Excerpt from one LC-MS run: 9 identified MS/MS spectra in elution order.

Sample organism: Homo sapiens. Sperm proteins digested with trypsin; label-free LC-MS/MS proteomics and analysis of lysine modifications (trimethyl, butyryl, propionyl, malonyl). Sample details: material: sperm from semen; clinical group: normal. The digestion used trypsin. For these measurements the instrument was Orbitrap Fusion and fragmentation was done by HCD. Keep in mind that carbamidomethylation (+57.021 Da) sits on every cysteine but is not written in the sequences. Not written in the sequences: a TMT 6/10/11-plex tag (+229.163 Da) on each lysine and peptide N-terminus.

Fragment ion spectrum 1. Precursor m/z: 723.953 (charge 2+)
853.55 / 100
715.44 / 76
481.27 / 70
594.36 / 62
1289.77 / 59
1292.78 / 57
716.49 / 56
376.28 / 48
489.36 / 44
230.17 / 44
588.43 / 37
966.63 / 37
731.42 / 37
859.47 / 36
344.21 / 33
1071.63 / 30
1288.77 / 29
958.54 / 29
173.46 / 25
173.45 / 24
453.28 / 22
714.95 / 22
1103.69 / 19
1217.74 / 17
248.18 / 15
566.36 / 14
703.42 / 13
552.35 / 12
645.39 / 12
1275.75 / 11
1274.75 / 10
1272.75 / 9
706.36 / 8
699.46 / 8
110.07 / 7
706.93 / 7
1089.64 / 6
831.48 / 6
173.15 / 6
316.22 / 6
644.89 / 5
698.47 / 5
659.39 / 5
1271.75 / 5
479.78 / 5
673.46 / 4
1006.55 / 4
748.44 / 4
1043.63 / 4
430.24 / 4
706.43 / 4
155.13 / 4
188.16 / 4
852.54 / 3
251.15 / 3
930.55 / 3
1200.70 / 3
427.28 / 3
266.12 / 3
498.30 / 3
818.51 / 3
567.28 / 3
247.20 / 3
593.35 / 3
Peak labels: {"y1+ +K": 376.28, "y2+ +L": 489.36, "y3+ +V": 588.43, "y4+ +Q": 716.49, "y5+ +H": 853.55, "y5++": 427.28, "y6+ +L": 966.63, "y7+ +H": 1103.69, "y7++": 552.35, "b1+ +N": 344.21, "b2+ +H": 481.27, "b3+ +L": 594.36, "b4+ +H": 731.42, "b5+ +Q": 859.47, "b5++": 430.24, "b6+ +V": 958.54, "b6++": 479.78, "b7+ +L": 1071.63, "y4-H2O+": 698.47, "y4-NH3+": 699.46, "a1+": 316.22, "a2+": 453.28, "a3+": 566.36, "a4+": 703.42, "a5+": 831.48, "a6+": 930.55, "a7+": 1043.63, "parent-H2O++": 714.95, "parent-NH3++": 715.44, "int. HL": 251.15, "int. HQ": 266.12, "H immonium": 110.07, "whole tag": 230.17}
What it could be: {"NHLHQVLK": "99%"}
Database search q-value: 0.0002

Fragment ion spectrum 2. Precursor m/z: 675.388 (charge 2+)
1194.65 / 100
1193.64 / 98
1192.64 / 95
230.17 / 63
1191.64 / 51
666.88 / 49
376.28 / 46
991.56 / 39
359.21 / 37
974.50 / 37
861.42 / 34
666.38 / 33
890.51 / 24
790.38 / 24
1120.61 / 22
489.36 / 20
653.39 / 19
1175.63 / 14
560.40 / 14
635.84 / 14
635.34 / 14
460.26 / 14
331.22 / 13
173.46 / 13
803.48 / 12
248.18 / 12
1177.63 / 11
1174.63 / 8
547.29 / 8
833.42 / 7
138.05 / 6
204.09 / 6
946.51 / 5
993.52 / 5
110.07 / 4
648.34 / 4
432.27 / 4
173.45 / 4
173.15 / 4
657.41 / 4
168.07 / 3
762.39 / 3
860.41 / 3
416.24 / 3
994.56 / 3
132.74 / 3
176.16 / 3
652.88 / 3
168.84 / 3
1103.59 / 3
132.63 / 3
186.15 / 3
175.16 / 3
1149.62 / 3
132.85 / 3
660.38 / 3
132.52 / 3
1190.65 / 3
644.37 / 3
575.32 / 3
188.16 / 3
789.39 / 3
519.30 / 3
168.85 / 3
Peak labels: {"y1+ +K": 376.28, "y2+ +L": 489.36, "y3+ +A": 560.40, "y5+ +EN": 803.48, "y6+ +S": 890.51, "y7+ +T": 991.56, "b1+ +E": 359.21, "b2+ +T": 460.26, "b3+ +S": 547.29, "b5+ +EN": 790.38, "b6+ +A": 861.42, "b7+ +L": 974.50, "y4-NH3+": 657.41, "a1+": 331.22, "a2+": 432.27, "a3+": 519.30, "a5+": 762.39, "a6+": 833.42, "a7+": 946.51, "parent-H2O++": 666.38, "whole tag": 230.17, "parent-H2O++ 13C": 666.88}
What it could be: {"ETSENALK": "99%"}
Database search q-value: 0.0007

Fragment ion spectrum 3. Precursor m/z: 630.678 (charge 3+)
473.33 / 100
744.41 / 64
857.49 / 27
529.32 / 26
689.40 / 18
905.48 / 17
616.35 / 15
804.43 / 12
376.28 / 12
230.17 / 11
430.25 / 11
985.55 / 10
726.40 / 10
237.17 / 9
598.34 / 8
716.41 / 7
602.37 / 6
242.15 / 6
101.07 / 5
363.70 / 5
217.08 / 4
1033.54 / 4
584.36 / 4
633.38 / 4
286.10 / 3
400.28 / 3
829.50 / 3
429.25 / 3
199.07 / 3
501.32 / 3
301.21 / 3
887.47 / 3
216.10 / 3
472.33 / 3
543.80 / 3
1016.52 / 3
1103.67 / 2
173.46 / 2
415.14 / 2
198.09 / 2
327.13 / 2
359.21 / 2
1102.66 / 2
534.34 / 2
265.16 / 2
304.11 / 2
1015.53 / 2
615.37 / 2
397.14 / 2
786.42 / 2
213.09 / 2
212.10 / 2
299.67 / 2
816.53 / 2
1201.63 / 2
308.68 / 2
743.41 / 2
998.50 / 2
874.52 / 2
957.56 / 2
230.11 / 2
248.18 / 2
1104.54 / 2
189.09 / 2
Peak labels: {"y1+ +K": 376.28, "y2+ +P": 473.33, "y2++": 237.17, "y3+ +E": 602.37, "y4+ +S": 689.40, "y5+ +D": 804.43, "y6+ +T": 905.48, "y7+ +Q": 1033.54, "b1+ +E": 359.21, "b2+ +A": 430.25, "b3+ +V": 529.32, "b4+ +S": 616.35, "b5+ +Q": 744.41, "b6+ +L": 857.49, "b7+ +Q": 985.55, "b9+ +TD": 1201.63, "y3-H2O+": 584.36, "y5-H2O+": 786.42, "y6-H2O+": 887.47, "y7-H2O+": 1015.53, "y7-NH3+": 1016.52, "b4-H2O+": 598.34, "b5-H2O+": 726.40, "a3+": 501.32, "a5+": 716.41, "a6+": 829.50, "a7+": 957.56, "int. TD-CO": 189.09, "int. SQ-H2O": 198.09, "int. TD-H2O": 199.07, "int. QT-H2O": 212.10, "int. SQ": 216.10, "int. TD": 217.08, "int. QT": 230.11, "int. QL": 242.15, "int. TDS-H2O": 286.10, "int. TDS": 304.11, "Q immonium": 101.07, "whole tag": 230.17}
What it could be: {"EAVSQLQTDSEPK": "99%"}
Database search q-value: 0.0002

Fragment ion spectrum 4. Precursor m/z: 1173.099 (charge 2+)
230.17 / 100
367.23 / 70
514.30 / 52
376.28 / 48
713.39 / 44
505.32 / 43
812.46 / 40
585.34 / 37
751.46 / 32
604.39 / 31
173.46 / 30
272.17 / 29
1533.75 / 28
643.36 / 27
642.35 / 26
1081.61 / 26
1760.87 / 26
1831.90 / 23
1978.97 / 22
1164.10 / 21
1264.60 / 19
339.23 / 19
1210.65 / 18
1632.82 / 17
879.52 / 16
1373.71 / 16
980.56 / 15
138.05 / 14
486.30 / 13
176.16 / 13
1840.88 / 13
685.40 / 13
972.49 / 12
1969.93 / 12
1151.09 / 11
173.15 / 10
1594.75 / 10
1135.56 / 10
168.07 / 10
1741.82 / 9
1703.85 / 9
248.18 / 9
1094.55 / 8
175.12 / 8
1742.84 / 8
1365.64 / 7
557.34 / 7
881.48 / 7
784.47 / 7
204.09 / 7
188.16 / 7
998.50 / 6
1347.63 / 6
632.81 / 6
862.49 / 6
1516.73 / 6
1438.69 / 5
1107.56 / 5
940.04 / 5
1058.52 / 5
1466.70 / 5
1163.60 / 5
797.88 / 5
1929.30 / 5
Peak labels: {"y1+ +K": 376.28, "y2+ +E": 505.32, "y3+ +V": 604.39, "y4+ +F": 751.46, "y5+ +Q": 879.52, "y6+ +T": 980.56, "y7+ +T": 1081.61, "y8+ +E": 1210.65, "y9+ +Y": 1373.71, "y10+ +C": 1533.75, "y11+ +V": 1632.82, "y12+ +A": 1703.85, "y13+ +G": 1760.87, "y14+ +A": 1831.90, "y15+ +F": 1978.97, "b1+ +H": 367.23, "b2+ +F": 514.30, "b3+ +A": 585.34, "b4+ +G": 642.35, "b5+ +A": 713.39, "b6+ +V": 812.46, "b7+ +C": 972.49, "b8+ +Y": 1135.56, "b9+ +E": 1264.60, "b9++": 632.81, "b10+ +T": 1365.64, "b11+ +T": 1466.70, "b12+ +Q": 1594.75, "b12++": 797.88, "b13+ +F": 1741.82, "b14+ +V": 1840.88, "b15+ +E": 1969.93, "y5-NH3+": 862.49, "y10-NH3+": 1516.73, "y13-H2O+": 1742.84, "b10-H2O+": 1347.63, "a1+": 339.23, "a2+": 486.30, "a3+": 557.34, "a5+": 685.40, "a6+": 784.47, "a8+": 1107.56, "a11+": 1438.69, "parent-H2O++": 1164.10, "whole tag": 230.17}
What it could be: {"HFAGAVCYETTQFVEK": "99%"}
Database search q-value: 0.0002

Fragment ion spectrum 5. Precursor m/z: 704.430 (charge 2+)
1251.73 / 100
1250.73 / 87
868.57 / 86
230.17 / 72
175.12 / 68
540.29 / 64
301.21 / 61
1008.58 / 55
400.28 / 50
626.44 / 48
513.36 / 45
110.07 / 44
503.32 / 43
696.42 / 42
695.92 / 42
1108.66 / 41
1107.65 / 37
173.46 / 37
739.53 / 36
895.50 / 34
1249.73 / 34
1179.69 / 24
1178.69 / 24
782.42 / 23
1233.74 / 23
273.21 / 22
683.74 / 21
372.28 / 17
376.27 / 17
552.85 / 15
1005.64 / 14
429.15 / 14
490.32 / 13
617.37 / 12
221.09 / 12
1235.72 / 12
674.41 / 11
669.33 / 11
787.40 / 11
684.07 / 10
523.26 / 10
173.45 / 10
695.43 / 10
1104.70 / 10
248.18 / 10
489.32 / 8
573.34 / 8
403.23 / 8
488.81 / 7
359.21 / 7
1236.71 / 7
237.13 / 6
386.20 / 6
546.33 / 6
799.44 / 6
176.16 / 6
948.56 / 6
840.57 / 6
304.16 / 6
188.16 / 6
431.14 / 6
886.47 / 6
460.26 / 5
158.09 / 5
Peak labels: {"y1+ +R": 175.12, "y2+ +E": 304.16, "y3+ +V": 403.23, "y4+ +H": 540.29, "y5+ +E": 669.33, "y6+ +L": 782.42, "y7+ +L": 895.50, "y8+ +L": 1008.58, "y9+ +V": 1107.65, "b1+ +A": 301.21, "b2+ +V": 400.28, "b3+ +L": 513.36, "b4+ +L": 626.44, "b5+ +L": 739.53, "b6+ +E": 868.57, "b7+ +H": 1005.64, "b7++": 503.32, "b8+ +V": 1104.70, "b8++": 552.85, "b9+ +E": 1233.74, "b9++": 617.37, "y1-NH3+": 158.09, "y3-NH3+": 386.20, "y4-NH3+": 523.26, "a1+": 273.21, "a2+": 372.28, "a6+": 840.57, "parent-H2O++": 695.43, "parent-NH3++": 695.92, "int. HV": 237.13, "H immonium": 110.07, "whole tag": 230.17, "parent-NH3++ 13C": 696.42, "y9+ 13C": 1108.66}
What it could be: {"AVLLLEHVER": "99%"}
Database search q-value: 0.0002

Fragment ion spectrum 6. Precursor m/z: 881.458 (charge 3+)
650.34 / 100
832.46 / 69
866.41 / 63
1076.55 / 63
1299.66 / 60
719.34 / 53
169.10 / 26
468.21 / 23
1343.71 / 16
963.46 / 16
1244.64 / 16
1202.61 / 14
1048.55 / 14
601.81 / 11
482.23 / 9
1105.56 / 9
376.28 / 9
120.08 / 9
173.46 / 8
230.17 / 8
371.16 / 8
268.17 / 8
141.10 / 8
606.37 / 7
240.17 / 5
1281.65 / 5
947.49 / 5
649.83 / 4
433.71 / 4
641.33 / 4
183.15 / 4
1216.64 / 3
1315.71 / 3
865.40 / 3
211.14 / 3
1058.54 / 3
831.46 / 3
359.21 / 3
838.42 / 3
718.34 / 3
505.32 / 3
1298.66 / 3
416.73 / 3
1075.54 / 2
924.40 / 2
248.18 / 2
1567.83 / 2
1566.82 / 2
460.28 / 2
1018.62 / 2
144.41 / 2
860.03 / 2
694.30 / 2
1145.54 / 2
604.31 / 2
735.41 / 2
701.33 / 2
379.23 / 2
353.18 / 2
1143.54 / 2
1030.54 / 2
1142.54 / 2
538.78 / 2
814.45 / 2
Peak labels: {"y1+ +K": 376.28, "y2+ +E": 505.32, "y3+ +T": 606.37, "y4+ +E": 735.41, "y5+ +P": 832.46, "y5++": 416.73, "y6+ +D": 947.49, "y8+ +GT": 1105.56, "y9+ +P": 1202.61, "y9++": 601.81, "y10+ +P": 1299.66, "y10++": 650.34, "y13+ +PAV": 1566.82, "b1+ +E": 359.21, "b4+ +SGT": 604.31, "b5+ +D": 719.34, "b6+ +F": 866.41, "b7+ +P": 963.46, "b8+ +I": 1076.55, "b10+ +PA": 1244.64, "b11+ +V": 1343.71, "y5-H2O+": 814.45, "y10-H2O+": 1281.65, "y10-H2O++": 641.33, "b5-H2O+": 701.33, "b8-H2O+": 1058.54, "a6+": 838.42, "a8+": 1048.55, "a10+": 1216.64, "a11+": 1315.71, "int. PA-CO": 141.10, "int. PA": 169.10, "int. PI-CO": 183.15, "int. PI": 211.14, "int. PAV": 268.17, "int. PPGT": 353.18, "int. PGTD": 371.16, "int. PIPA": 379.23, "int. PPGTD": 468.21, "F immonium": 120.08, "whole tag": 230.17, "y13+ 13C": 1567.83}
What it could be: {"ESGTDFPIPAVPPGTDPETEK": "99%"}
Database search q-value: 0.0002

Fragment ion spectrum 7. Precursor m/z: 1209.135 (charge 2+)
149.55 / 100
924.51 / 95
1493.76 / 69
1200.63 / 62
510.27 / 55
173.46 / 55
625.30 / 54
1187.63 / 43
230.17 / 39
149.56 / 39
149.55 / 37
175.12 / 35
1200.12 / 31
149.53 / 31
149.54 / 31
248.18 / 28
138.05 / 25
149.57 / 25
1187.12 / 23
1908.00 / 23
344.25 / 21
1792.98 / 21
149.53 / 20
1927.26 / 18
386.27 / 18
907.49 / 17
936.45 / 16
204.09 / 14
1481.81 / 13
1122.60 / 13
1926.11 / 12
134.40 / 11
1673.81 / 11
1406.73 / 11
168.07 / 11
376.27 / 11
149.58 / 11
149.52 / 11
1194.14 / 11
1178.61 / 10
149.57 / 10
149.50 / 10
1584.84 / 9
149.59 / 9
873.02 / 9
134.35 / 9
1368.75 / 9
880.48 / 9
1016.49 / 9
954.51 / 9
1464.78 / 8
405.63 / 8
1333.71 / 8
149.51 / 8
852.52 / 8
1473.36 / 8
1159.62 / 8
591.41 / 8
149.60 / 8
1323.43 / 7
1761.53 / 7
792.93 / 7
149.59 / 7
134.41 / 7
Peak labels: {"y1+ +R": 175.12, "y4+ +TSF": 510.27, "y5+ +D": 625.30, "y8+ +PVD": 936.45, "y12+": 1406.73, "y13+ +S": 1493.76, "y18++": 1016.49, "b1+ +R": 386.27, "b6+": 924.51, "b10+": 1368.75, "b11+ +L": 1481.81, "b14+ +PVD": 1792.98, "b15+ +D": 1908.00, "b15++": 954.51, "b6-NH3+": 907.49, "b11-NH3+": 1464.78, "parent-H2O++": 1200.12, "parent-NH3++": 1200.63, "whole tag": 230.17}
What it could be: {"RPTPQDSPIFLPVDDTSFR": "90%"}
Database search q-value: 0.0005

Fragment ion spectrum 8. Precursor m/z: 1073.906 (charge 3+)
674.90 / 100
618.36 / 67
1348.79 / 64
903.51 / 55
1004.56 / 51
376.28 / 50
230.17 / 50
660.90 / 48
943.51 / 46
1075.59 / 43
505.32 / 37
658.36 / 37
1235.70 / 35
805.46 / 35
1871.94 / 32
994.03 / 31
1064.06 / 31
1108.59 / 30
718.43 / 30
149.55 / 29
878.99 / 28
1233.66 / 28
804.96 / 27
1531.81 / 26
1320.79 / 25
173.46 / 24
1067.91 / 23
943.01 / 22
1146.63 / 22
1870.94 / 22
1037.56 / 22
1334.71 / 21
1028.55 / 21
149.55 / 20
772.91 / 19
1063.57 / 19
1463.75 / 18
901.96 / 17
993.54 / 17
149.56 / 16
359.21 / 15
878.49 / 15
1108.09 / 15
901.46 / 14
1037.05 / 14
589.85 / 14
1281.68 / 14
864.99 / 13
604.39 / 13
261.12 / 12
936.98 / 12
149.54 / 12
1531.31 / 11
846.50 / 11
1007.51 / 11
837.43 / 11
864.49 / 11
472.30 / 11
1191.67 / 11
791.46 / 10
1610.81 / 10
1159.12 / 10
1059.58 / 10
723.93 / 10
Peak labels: {"y1+ +K": 376.28, "y2+ +E": 505.32, "y3+ +V": 604.39, "y4+ +N": 718.43, "y5+ +Q": 846.50, "y6+ +G": 903.51, "y7+ +T": 1004.56, "y8+ +A": 1075.59, "y9+ +A": 1146.63, "y10+ +S": 1233.66, "y11+ +T": 1334.71, "y12+ +E": 1463.75, "y13+ +F": 1610.81, "y15+ +PY": 1870.94, "b1+ +E": 359.21, "b2+ +L": 472.30, "b4+ +AD": 658.36, "b6++ +KY": 589.85, "b7+ +G": 1235.70, "b7++": 618.36, "b8+ +I": 1348.79, "b8++": 674.90, "b10++ +PY": 804.96, "b11++ +F": 878.49, "b12++ +E": 943.01, "b13++ +T": 993.54, "b14++ +S": 1037.05, "b16++ +AA": 1108.09, "b14-NH3++": 1028.55, "b15-H2O++": 1063.57, "b15-NH3++": 1064.06, "a8+": 1320.79, "parent-NH3+++": 1067.91, "int. PY": 261.12, "whole tag": 230.17, "b10++ 13C": 805.46, "b11++ 13C": 878.99, "b12++ 13C": 943.51, "b13++ 13C": 994.03, "b14++ 13C": 1037.56, "b16++ 13C": 1108.59, "y15+ 13C": 1871.94}
What it could be: {"ELADKYGIPYFETSAATGQNVEK picked at isotope +1": "90%"}

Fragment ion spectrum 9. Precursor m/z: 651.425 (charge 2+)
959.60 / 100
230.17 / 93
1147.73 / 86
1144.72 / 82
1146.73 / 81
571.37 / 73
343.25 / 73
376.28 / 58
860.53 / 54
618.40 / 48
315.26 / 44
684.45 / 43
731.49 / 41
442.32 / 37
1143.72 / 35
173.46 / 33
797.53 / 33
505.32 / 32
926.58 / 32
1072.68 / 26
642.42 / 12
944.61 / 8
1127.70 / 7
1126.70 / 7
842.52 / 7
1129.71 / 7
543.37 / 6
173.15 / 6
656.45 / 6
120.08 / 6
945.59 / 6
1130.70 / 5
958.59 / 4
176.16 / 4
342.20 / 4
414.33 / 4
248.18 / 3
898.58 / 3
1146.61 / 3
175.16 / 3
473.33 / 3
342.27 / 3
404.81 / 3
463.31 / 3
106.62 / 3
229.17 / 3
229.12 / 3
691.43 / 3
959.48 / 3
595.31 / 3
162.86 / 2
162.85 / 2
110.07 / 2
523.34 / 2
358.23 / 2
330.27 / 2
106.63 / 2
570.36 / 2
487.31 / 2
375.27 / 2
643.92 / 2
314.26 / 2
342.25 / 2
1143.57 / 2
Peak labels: {"y1+ +K": 376.28, "y2+ +E": 505.32, "y3+ +L": 618.40, "y4+ +I": 731.49, "y5+ +E": 860.53, "y6+ +V": 959.60, "b1+ +I": 343.25, "b2+ +V": 442.32, "b3+ +E": 571.37, "b4+ +I": 684.45, "b5+ +L": 797.53, "b6+ +E": 926.58, "y2-H2O+": 487.31, "y5-H2O+": 842.52, "a1+": 315.26, "a2+": 414.33, "a3+": 543.37, "a4+": 656.45, "a6+": 898.58, "parent-H2O++": 642.42, "int. VE": 229.12, "int. VEI": 342.20, "whole tag": 230.17}
What it could be: {"IVEILEK": "90%"}
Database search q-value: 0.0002